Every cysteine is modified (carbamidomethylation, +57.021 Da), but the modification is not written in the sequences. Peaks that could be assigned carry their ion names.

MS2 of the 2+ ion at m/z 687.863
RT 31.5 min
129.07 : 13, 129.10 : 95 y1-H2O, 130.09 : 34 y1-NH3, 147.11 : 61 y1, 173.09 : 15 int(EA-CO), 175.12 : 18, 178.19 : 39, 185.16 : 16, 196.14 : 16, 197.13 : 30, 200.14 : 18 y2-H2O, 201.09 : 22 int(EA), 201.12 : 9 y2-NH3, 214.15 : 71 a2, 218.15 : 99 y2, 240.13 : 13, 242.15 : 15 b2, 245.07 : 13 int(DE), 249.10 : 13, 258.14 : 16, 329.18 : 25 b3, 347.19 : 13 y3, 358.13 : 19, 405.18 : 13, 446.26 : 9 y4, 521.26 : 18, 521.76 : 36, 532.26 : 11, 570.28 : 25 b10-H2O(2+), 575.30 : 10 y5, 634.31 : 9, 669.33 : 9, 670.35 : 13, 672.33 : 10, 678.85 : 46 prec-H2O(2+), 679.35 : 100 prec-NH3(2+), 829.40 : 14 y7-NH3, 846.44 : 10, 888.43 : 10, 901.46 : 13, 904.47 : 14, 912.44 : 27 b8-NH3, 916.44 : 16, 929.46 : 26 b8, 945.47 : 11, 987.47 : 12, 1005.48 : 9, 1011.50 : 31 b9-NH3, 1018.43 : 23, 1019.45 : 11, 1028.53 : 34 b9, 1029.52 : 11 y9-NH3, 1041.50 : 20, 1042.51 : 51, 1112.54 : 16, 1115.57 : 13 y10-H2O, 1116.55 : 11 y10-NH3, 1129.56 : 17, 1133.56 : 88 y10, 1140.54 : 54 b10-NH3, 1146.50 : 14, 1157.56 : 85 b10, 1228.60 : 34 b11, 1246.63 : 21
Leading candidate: QISSLRDEVEAK 0.99
Modifications: none
Matched intensity: 66%
Cleavages seen: 7 of 11
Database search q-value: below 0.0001
Observed mass: 1373.711 Da

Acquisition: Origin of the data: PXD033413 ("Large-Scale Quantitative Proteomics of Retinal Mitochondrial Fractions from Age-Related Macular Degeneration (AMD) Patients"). The sample was sourced from Homo sapiens. Recorded for this sample: material: retinal pigment epithelium, organelle-enriched fraction; clinical group: no AMD (Minnesota Grading System stage 1). The peptides result from digestion with trypsin. MS instrument: Orbitrap Fusion Lumos.